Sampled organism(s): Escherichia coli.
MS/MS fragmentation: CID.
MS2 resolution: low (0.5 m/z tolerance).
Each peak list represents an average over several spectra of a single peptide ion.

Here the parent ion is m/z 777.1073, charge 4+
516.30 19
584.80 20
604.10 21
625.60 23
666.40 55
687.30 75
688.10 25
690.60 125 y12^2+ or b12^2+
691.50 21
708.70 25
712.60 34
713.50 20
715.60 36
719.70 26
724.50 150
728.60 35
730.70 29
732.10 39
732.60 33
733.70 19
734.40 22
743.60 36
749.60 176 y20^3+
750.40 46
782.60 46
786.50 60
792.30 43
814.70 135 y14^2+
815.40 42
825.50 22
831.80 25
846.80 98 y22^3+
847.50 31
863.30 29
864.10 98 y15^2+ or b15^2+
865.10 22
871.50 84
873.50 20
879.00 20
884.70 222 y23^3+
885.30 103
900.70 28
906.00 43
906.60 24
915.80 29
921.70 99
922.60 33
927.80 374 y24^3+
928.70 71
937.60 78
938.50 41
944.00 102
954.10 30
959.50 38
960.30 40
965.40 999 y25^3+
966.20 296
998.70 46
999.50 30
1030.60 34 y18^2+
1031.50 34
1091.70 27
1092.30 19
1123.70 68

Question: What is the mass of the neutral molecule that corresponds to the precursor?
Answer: First m/z − 1.00728, then × 4: 3104.400 Da.

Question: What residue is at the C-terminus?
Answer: R, arginine.

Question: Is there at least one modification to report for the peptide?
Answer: Yes: oxidation on M12, oxidation on M15 and oxidation on M24.

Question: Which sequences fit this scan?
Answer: LVIENYQGEGEM[+15.9949]VTM[+15.9949]PNHPNKPEM[+15.9949]GSR
Chance of being right: 0.99

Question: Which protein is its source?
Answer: Glutamine--tRNA ligase (glnS, P00962), residues 352 to 378.

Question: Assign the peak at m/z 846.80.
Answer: m/z 846.80 is identified as y22^3+, representing the last 22 residues (YQGEGEMVTMPNHPNKPEMGSR), charge 3+.